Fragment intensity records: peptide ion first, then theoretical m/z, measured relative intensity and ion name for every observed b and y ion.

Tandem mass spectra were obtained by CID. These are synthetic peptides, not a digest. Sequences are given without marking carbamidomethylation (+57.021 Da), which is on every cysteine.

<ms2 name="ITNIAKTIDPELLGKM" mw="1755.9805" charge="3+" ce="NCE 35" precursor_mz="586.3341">
<mzs>168.091 215.139 278.153 281.175 321.203 329.182 335.175 371.727 394.223 428.269 442.266 448.259 451.736 485.782 508.278 513.303 534.308 558.802 561.343 598.830 622.850 641.398 655.372 658.368 690.385 711.914 714.910 740.424 742.446 771.932 787.438 804.472 822.455 855.530 902.465 970.557 1015.549 1067.609 1116.597 1196.652 1244.692 1309.736</mzs>
<intensities>0.20 5.01 1.81 1.16 0.39 5.62 6.21 3.31 17.97 4.02 8.06 9.86 10.85 13.46 5.99 8.78 11.05 100.00 23.83 3.61 6.27 4.71 9.11 18.92 5.21 16.78 15.21 8.77 6.82 61.52 19.07 23.30 12.45 4.52 5.19 8.15 0.24 0.52 0.47 0.75 0.17 0.52</intensities>
<annotation>"y3^2+" "b2" "y2" "y5^2+" "b6^2+" "b3" "y3" "b7^2+" "y7^2+" "b8^2+" "b4" "y4" "y8^2+" "b9^2+" "y9^2+" "b5" "b10^2+" "y10^2+" "y5" "b11^2+" "y11^2+" "b6" "b12^2+" "y12^2+" "y6" "b13^2+" "y13^2+" "b14^2+" "b7" "y14^2+" "y7" "b15^2+" "y15^2+" "b8" "y8" "b9" "y9" "b10" "y10" "b11" "y11" "b12"</annotation>
</ms2>

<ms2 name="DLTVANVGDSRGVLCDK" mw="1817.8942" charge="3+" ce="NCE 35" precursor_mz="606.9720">
<mzs>229.118 262.140 268.131 330.166 346.176 422.170 424.226 429.234 467.742 500.271 525.256 535.254 553.767 564.786 593.297 603.301 634.323 642.831 660.322 691.344 695.841 699.373 713.383 745.375 779.388 795.899 836.902 847.445 852.441 885.431 934.477 972.463 1049.504 1106.526 1205.594</mzs>
<intensities>5.57 0.79 1.14 4.40 0.93 1.86 0.89 3.69 14.82 4.70 23.44 8.70 11.41 5.98 3.28 0.26 2.10 2.93 20.32 3.97 57.67 3.39 4.12 37.40 7.86 100.00 5.63 2.30 1.89 1.26 0.80 0.29 0.42 0.13 0.04</intensities>
<annotation>"b2" "y2" "y4^2+" "b3" "y6^2+" "y3" "y7^2+" "b4" "y8^2+" "b5" "y9^2+" "y4" "y10^2+" "b11^2+" "b12^2+" "y11^2+" "y5" "b13^2+" "y12^2+" "y6" "y13^2+" "b14^2+" "b7" "y14^2+" "b15^2+" "y15^2+" "b16^2+" "y7" "y16^2+" "b9" "y8" "b10" "y9" "y10" "y11"</annotation>
</ms2>

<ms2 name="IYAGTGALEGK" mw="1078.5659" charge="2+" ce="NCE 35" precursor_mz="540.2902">
<mzs>204.134 259.153 277.155 287.663 333.177 338.187 348.192 366.698 402.217 405.213 446.261 483.748 506.261 517.298 563.282 574.320 634.320 675.367 732.389 747.404 803.426 876.446 933.468 966.489</mzs>
<intensities>4.14 0.02 43.95 0.02 2.88 0.07 12.51 0.07 0.61 2.09 3.42 5.96 3.70 2.43 0.78 13.94 1.24 6.87 33.84 1.68 100.00 5.22 0.75 8.58</intensities>
<annotation>"y2" "y5^2+" "b2" "y6^2+" "y3" "y7^2+" "b3" "y8^2+" "y9^2+" "b4" "y4" "y10^2+" "b5" "y5" "b6" "y6" "b7" "y7" "y8" "b8" "y9" "b9" "b10" "y10"</annotation>
</ms2>

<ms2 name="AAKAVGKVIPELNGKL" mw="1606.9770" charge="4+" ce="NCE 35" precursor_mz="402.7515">
<mzs>132.102 136.092 143.081 159.113 216.134 221.145 242.494 260.197 271.176 272.676 280.188 312.539 317.218 337.198 342.214 355.554 363.237 393.248 419.779 422.931 431.261 431.263 441.282 442.266 446.610 450.270 468.305 489.308 491.800 492.968 498.303 512.987 532.827 544.345 584.358 589.369 626.398 646.390 669.411 673.388 725.467 770.441 838.551 982.593</mzs>
<intensities>2.22 0.82 0.66 0.49 7.10 0.63 0.68 1.01 2.34 14.77 2.87 12.04 12.88 2.33 0.88 27.39 1.24 26.34 26.15 0.63 69.92 69.92 2.12 1.36 1.09 1.83 9.25 1.88 0.74 12.77 7.87 2.62 100.00 13.54 0.83 12.88 0.75 0.52 0.24 1.87 0.34 0.03 0.69 0.02</intensities>
<annotation>"y1" "b3^2+" "b2" "y3^2+" "y4^2+" "b5^2+" "b8^3+" "y2" "b3" "y5^2+" "b9^3+" "b10^3+" "y3" "y6^2+" "b4" "b11^3+" "b8^2+" "b12^3+" "b9^2+" "y12^3+" "y4" "b13^3+" "b5" "y8^2+" "y13^3+" "b14^3+" "b10^2+" "y14^3+" "y9^2+" "b15^3+" "b6" "y15^3+" "b11^2+" "y5" "y11^2+" "b12^2+" "b7" "b13^2+" "y13^2+" "y6" "b8" "y7" "b9" "y9"</annotation>
</ms2>

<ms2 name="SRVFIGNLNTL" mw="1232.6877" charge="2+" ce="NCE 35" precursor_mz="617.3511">
<mzs>233.150 244.140 302.184 330.695 343.209 347.193 387.716 444.259 460.277 490.277 501.280 551.804 574.320 603.361 631.341 660.383 744.425 774.426 887.510 891.493 990.562 1001.553 1102.600</mzs>
<intensities>9.20 3.77 0.14 0.30 4.08 5.89 0.04 1.52 4.65 17.61 4.50 100.00 3.07 29.66 10.87 4.35 12.77 9.66 21.30 3.73 5.94 23.21 1.83</intensities>
<annotation>"y2" "b2" "b5^2+" "b6^2+" "b3" "y3" "b7^2+" "b8^2+" "y4" "b4" "b9^2+" "b10^2+" "y5" "b5" "y6" "b6" "y7" "b7" "b8" "y8" "y9" "b9" "b10"</annotation>
</ms2>

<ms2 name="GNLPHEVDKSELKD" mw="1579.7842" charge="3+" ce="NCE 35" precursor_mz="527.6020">
<mzs>172.072 188.116 260.137 262.140 285.156 296.153 360.200 374.193 375.224 382.208 417.714 431.706 467.248 495.754 504.266 519.267 531.769 539.270 591.298 600.299 603.791 648.310 648.825 660.333 705.367 719.393 724.381 747.378 762.389 834.420 862.405 933.489 990.500 1062.531 1077.532 1206.575 1319.659</mzs>
<intensities>6.67 0.14 0.05 1.33 4.29 4.62 2.99 0.26 3.60 0.63 1.16 0.39 2.60 4.19 1.42 13.60 0.31 1.30 5.85 8.25 3.85 1.35 100.00 30.27 15.78 1.25 48.27 0.91 0.28 0.94 1.52 0.40 0.25 1.45 0.15 0.02 0.14</intensities>
<annotation>"b2" "y3^2+" "b5^2+" "y2" "b3" "y5^2+" "y6^2+" "b7^2+" "y3" "b4" "y7^2+" "b8^2+" "y8^2+" "b9^2+" "y4" "b5" "y9^2+" "b10^2+" "y5" "y10^2+" "b11^2+" "b6" "y11^2+" "b12^2+" "y12^2+" "y6" "b13^2+" "b7" "y13^2+" "y7" "b8" "y8" "b9" "y9" "b10" "b11" "b12"</annotation>
</ms2>

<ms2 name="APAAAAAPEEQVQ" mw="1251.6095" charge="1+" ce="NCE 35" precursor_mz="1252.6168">
<mzs>374.203 382.208 453.246 503.246 524.283 621.336 632.289 729.341 750.378 800.378 871.416 879.421 942.453 1007.479 1013.490 1084.527 1106.548 1181.580</mzs>
<intensities>0.28 1.13 5.73 0.90 12.00 0.89 0.20 100.00 5.67 28.10 8.43 14.26 6.04 30.76 6.90 3.77 95.12 2.20</intensities>
<annotation>"y3" "b5" "b6" "y4" "b7" "b8" "y5" "y6" "b9" "y7" "y8" "b10" "y9" "b11" "y10" "y11" "b12" "y12"</annotation>
</ms2>

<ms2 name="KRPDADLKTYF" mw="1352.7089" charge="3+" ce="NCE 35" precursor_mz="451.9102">
<mzs>143.105 166.086 249.145 284.664 285.203 329.150 336.192 342.177 382.256 393.705 398.719 429.224 430.197 462.767 486.737 497.283 513.291 535.264 558.292 568.320 594.822 613.314 671.376 683.347 786.403 796.431 857.440 924.526 972.467 1025.574 1069.520</mzs>
<intensities>0.42 100.00 23.79 4.30 8.38 20.12 20.75 31.37 52.59 13.92 21.28 5.04 13.84 18.30 15.84 8.67 20.80 59.08 61.91 12.42 77.88 32.06 48.46 7.38 19.27 11.32 16.44 2.66 0.74 0.08 0.08</intensities>
<annotation>"b2^2+" "y1" "b4^2+" "b5^2+" "b2" "y2" "y5^2+" "b6^2+" "b3" "y6^2+" "b7^2+" "y7^2+" "y3" "b8^2+" "y8^2+" "b4" "b9^2+" "y9^2+" "y4" "b5" "b10^2+" "y10^2+" "y5" "b6" "y6" "b7" "y7" "b8" "y8" "b9" "y9"</annotation>
</ms2>

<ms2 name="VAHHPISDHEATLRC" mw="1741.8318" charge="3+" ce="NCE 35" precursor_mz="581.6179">
<mzs>179.048 223.119 275.144 308.172 328.187 335.150 375.184 429.217 443.714 445.231 448.234 497.746 501.227 542.283 544.743 549.281 562.268 597.786 620.318 648.310 649.812 655.367 704.852 718.341 742.399 749.361 782.903 786.870 822.389 857.426 886.420 994.485 1001.447 1088.479 1201.563 1298.616</mzs>
<intensities>5.88 1.62 7.32 13.50 0.89 3.97 0.72 3.70 16.55 15.00 5.80 21.85 4.03 7.12 15.24 45.39 31.06 7.19 26.55 3.51 100.00 3.11 1.90 57.10 1.78 22.95 7.36 10.49 1.45 10.83 4.04 8.96 0.29 1.73 1.67 1.93</intensities>
<annotation>"y1" "b4^2+" "y4^2+" "b3" "b6^2+" "y2" "y6^2+" "b8^2+" "y7^2+" "b4" "y3" "b9^2+" "y8^2+" "b5" "y9^2+" "y4" "b10^2+" "b11^2+" "y5" "b12^2+" "y11^2+" "b6" "b13^2+" "y12^2+" "b7" "y6" "b14^2+" "y13^2+" "y14^2+" "b8" "y7" "b9" "y8" "y9" "y10" "y11"</annotation>
</ms2>

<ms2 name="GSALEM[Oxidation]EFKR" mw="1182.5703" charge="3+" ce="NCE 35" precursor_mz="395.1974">
<mzs>145.061 152.111 175.119 216.098 225.645 290.166 303.214 329.182 363.684 428.205 450.282 458.225 484.747 520.266 563.782 579.325 605.260 726.360 734.303 855.403 881.371 968.487</mzs>
<intensities>9.61 0.12 0.54 3.10 2.27 0.38 0.46 5.12 5.73 48.75 0.41 0.77 52.54 100.00 0.27 0.10 0.09 0.06 0.12 0.05 0.03 0.01</intensities>
<annotation>"b2" "y2^2+" "y1" "b3" "y3^2+" "y4^2+" "y2" "b4" "y5^2+" "y6^2+" "y3" "b5" "y7^2+" "y8^2+" "y9^2+" "y4" "b6" "y5" "b7" "y6" "b8" "y7"</annotation>
</ms2>

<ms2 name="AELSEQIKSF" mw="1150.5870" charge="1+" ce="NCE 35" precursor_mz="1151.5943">
<mzs>381.213 401.203 494.297 530.246 622.356 658.304 751.398 771.388 838.430 899.483 951.515 986.515 1080.557</mzs>
<intensities>8.23 2.24 14.78 8.09 13.24 36.04 3.74 70.02 9.02 11.31 29.25 100.00 1.54</intensities>
<annotation>"y3" "b4" "y4" "b5" "y5" "b6" "y6" "b7" "y7" "b8" "y8" "b9" "y9"</annotation>
</ms2>

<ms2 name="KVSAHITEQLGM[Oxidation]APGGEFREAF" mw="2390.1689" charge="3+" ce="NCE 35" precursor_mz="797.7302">
<mzs>228.171 237.123 262.153 315.203 318.695 335.171 366.166 369.219 386.240 428.203 433.740 497.769 505.241 522.267 523.299 540.759 554.311 582.822 614.277 636.383 642.788 656.340 669.336 691.858 699.330 737.430 740.385 763.359 768.896 798.378 827.880 855.400 861.928 866.473 878.404 912.421 934.946 935.462 994.532 1003.475 1009.474 1013.512 1038.994 1078.034 1080.511 1082.510 1107.616 1113.552 1132.044 1164.637 1227.546 1284.568 1311.673 1382.710 1397.652 1479.762 1525.710 1654.753 1755.801 1868.885</mzs>
<intensities>0.05 0.26 0.09 0.32 0.07 0.10 0.32 0.30 0.83 0.16 0.64 2.89 20.43 3.36 3.27 7.17 10.79 6.54 2.06 10.85 5.11 13.60 10.77 100.00 4.57 4.89 5.51 3.85 5.74 0.12 1.83 5.63 10.03 3.15 7.28 9.88 1.25 6.94 4.48 3.62 78.27 5.96 0.62 5.30 12.28 6.75 5.51 10.19 4.73 3.32 2.29 6.58 3.12 9.24 0.93 0.04 0.16 0.08 0.03 0.01</intensities>
<annotation>"b2" "y2" "b5^2+" "b3" "b6^2+" "y5^2+" "y3" "b7^2+" "b4" "y7^2+" "b8^2+" "b9^2+" "y9^2+" "y4" "b5" "y10^2+" "b10^2+" "b11^2+" "y11^2+" "b6" "y12^2+" "b12^2+" "y5" "b13^2+" "y13^2+" "b7" "b14^2+" "y14^2+" "b15^2+" "y6" "y15^2+" "y7" "b17^2+" "b8" "y16^2+" "y8" "y17^2+" "b18^2+" "b9" "y18^2+" "y9" "b19^2+" "y19^2+" "b20^2+" "y10" "y20^2+" "b10" "b21^2+" "y21^2+" "b11" "y11" "y12" "b12" "b13" "y13" "b14" "y14" "y15" "y16" "y17"</annotation>
</ms2>